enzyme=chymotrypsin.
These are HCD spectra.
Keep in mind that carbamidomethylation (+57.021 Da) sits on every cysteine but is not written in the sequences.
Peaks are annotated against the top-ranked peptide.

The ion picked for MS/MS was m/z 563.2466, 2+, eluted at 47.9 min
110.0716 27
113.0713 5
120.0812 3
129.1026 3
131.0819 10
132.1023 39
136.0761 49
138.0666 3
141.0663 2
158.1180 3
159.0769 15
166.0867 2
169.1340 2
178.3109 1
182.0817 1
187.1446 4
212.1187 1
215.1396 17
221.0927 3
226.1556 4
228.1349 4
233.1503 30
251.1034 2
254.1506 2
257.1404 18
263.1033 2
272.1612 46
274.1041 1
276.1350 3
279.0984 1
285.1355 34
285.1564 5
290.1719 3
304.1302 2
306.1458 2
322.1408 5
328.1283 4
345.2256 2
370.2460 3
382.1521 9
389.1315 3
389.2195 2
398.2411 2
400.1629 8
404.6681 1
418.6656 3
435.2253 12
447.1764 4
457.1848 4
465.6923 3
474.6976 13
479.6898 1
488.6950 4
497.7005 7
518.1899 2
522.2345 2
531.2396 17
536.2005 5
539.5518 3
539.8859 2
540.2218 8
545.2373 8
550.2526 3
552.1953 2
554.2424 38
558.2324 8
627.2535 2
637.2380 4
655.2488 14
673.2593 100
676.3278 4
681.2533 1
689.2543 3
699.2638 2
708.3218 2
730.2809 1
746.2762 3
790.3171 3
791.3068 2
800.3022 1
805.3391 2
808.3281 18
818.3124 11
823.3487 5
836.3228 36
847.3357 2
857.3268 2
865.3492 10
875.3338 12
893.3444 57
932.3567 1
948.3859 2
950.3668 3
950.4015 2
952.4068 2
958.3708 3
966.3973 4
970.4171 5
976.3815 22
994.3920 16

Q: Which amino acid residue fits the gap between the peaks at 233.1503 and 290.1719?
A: The peaks are 57.0216 apart, matching glycine (G) with residue mass 57.0215.

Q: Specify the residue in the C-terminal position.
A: L/I, that is, leucine or isoleucine.

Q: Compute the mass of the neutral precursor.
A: 1124.479 Da. Working: subtract the proton mass 1.00728 from the m/z, then multiply by 2.

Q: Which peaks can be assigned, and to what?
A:
132.1023 → y1 +L
233.1503 → y2 +T
290.1719 → y3 +G
285.1355 → b2 +HF
400.1629 → b3 +D
457.1848 → b4 +G
558.2324 → b5 +T
673.2593 → b6 +D
836.3228 → b7 +Y
418.6656 → b7++
893.3444 → b8 +G
447.1764 → b8++
994.3920 → b9 +T
497.7005 → b9++
215.1396 → y2-H2O
272.1612 → y3-H2O
435.2253 → y4-H2O
550.2526 → y5-H2O
708.3218 → y7-H2O
823.3487 → y8-H2O
970.4171 → y9-H2O
382.1521 → b3-H2O
540.2218 → b5-H2O
655.2488 → b6-H2O
328.1283 → b6-H2O++
818.3124 → b7-H2O
875.3338 → b8-H2O
976.3815 → b9-H2O
488.6950 → b9-H2O++
257.1404 → a2
808.3281 → a7
865.3492 → a8
966.3973 → a9
554.2424 → parent-H2O++
131.0819 → int(GT-CO)
141.0663 → int(GT-H2O)
159.0769 → int(GT)
221.0927 → int(YG)
251.1034 → int(DY-CO)
263.1033 → int(FD)
274.1041 → int(DGT)
279.0984 → int(DY)
304.1302 → int(YGT-H2O)
322.1408 → int(YGT)
389.1315 → int(DGTD)
110.0716 → immonium H
120.0812 → immonium F
136.0761 → immonium Y

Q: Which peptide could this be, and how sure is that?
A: HFDGTDYGTL (99%)

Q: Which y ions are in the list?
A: y1, y2 and y3.

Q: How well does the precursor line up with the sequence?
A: The deviation from the calculated m/z of 563.2460 is +1.1 ppm.

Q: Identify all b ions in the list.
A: b2, b3, b4, b5, b6, b7, b8 and b9.